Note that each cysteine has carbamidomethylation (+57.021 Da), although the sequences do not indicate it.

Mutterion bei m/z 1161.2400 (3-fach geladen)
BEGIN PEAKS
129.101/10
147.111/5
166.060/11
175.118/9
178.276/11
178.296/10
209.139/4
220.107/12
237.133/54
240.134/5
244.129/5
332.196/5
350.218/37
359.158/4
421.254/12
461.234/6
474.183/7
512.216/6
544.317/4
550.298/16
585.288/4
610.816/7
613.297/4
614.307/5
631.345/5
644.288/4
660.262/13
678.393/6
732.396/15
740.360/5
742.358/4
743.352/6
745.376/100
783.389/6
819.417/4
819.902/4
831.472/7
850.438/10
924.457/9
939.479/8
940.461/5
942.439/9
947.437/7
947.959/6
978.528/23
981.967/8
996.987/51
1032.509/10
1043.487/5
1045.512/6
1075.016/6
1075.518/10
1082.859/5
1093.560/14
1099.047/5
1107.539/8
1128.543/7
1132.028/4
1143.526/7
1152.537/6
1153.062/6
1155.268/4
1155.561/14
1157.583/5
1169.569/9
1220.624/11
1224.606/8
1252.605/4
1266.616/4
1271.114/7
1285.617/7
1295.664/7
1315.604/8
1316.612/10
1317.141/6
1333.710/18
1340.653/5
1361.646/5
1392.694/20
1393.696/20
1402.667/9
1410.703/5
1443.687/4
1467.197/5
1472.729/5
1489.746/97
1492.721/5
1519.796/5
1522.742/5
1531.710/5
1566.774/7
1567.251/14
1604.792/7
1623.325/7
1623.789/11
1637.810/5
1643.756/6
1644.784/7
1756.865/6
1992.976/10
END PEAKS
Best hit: VHLAEKGDGAELIWDKDDPPAMDFVTSAANLR (confidence 99%)
Formula: C153H237N41O50S
Monoisotopic mass: 3480.6984 Da
Taxon: Mus musculus
Neutral mass: 3480.698 Da
Order not shown by the fragments: V1-H2, G7-D8, G9-E11, K16-D17, A28-L31
Fragment matches: 175.118 y1, 544.317 y5, 631.345 y6, 732.396 y7, 831.472 y8, 978.528 y9, 1093.560 y10, 1224.606 y11, 1295.664 y12, 1392.694 y13, 1489.746 y14, 745.376 y14++, 1604.792 y15, 924.457 y17++, 981.967 y18++, 1075.016 y19++, 1402.667 y26++, 1566.774 y29++, 237.133 b2, 350.218 b3, 421.254 b4, 550.298 b5, 678.393 b6, 850.438 b8, 1107.539 b11, 1220.624 b12, 610.816 b12++, 1333.710 b13, 1519.796 b14, 939.479 b17++, 1992.976 b18, 996.987 b18++, 1045.512 b19++, 1252.605 b23++, 1472.729 y14-NH3, 1522.742 y28-NH3++, 1317.141 b24-H2O++, 1531.710 b29-H2O++, 209.139 a2, 1155.561 p-NH3+++, 244.129 int. DK, 359.158 int. DKD, 474.183 int. DKDD, 512.216 int. PPAMD, 1075.518 y19++ iso1, 1393.696 y13 iso1
Further peaks fit a co-eluting peptide: KEEQEVQATLESEEVDLNAGLHGNWTLENAK [z=3] - 147.111 y1, 461.234 y4, 644.288 b5, 743.352 b6, 1032.509 y9, 1169.569 y10, 1410.703 y13

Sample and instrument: The sample originates from Mus musculus. Sample conditions: material: chromatoid body from testis; genotype: Smg6 germ-cell conditional knockout (Ngn3-Cre); extract: DDX4 immunoprecipitation (chromatoid body isolation). Digestion: trypsin. MS/MS on LTQ Orbitrap Elite, fragmentation by HCD.